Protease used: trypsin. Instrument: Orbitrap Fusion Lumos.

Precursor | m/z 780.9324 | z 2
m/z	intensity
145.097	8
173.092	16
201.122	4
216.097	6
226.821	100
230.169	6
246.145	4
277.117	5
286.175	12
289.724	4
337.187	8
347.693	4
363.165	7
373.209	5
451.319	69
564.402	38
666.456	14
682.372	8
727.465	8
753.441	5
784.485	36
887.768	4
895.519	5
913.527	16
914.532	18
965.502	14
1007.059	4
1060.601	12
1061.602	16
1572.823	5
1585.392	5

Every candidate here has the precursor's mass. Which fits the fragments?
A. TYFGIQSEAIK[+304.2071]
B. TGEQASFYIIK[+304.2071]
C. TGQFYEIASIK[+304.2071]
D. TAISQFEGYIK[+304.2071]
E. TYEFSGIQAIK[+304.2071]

Select D (TAISQFEGYIK[+304.2071]). How many b and y ions does each candidate match? 2 for A, 2 for B, 2 for C, 9 for D and 2 for E.

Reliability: 99%
Peak labels:
451.319 y1
564.402 y2
727.465 y3
784.485 y4
913.527 y5
1060.601 y6
173.092 b2
286.175 b3
373.209 b4
895.519 y5-H2O
145.097 a2
201.122 internal-IS
216.097 internal-SQ
277.117 internal-FE
363.165 internal-SQF
914.532 y5 isotope